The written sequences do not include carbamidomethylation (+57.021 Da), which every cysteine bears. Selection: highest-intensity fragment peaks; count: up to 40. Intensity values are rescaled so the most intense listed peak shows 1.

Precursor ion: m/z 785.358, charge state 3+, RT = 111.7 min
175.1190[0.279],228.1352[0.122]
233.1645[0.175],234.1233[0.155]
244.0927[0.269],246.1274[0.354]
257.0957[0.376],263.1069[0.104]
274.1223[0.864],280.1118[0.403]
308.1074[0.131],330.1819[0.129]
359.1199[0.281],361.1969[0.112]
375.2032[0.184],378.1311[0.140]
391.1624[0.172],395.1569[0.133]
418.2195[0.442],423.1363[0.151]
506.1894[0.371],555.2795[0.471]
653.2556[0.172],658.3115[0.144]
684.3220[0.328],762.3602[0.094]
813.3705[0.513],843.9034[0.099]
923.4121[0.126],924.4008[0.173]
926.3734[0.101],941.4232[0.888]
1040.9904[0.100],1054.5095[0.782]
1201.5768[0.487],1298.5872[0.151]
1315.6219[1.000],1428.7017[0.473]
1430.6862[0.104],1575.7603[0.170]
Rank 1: LCFDDQFINFLQEEHGWR
Est. probability: 99%
Alternatives: n/a
Modifications: only the fixed ones; Molecular formula: C107H148N28O31S; Calculated mass: 2353.0586 Da; Bond coverage: 13 of 17; Species: Bombyx mori; Measured neutral mass: 2353.052 Da
Interpreted peaks: 1315.6219 (y10), 941.4232 (y7), 274.1223 (b2), 1054.5095 (y8), 813.3705 (y6), 1201.5768 (y9), 1428.7017 (y11), 555.2795 (y4), 418.2195 (y3), 280.1118 (int CF-CO), 506.1894 (int FDDQ), 246.1274 (a2), 684.3220 (y5), 359.1199 (int DDQ), 175.1190 (y1), 244.0927 (int DQ), 375.2032 (int FIN), 924.4008 (y7-NH3), 391.1624 (int DQF), 1575.7603 (y12), 1298.5872 (y10-NH3), 423.1363 (int CFD), 658.3115 (y10++), 378.1311 (int FDD), 308.1074 (int CF), 923.4121 (y7-H2O), 228.1352 (int IN), 361.1969 (y2), 926.3734 (b7), 843.9034 (y13-NH3++)

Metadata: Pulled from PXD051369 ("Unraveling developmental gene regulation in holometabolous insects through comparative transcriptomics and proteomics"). Taxon: Bombyx mori. Conditions of this sample: material: whole animal; time: egg, freshly laid (white); stage: egg. Proteins were digested with trypsin. Run on Orbitrap Exploris 480, fragmented with HCD.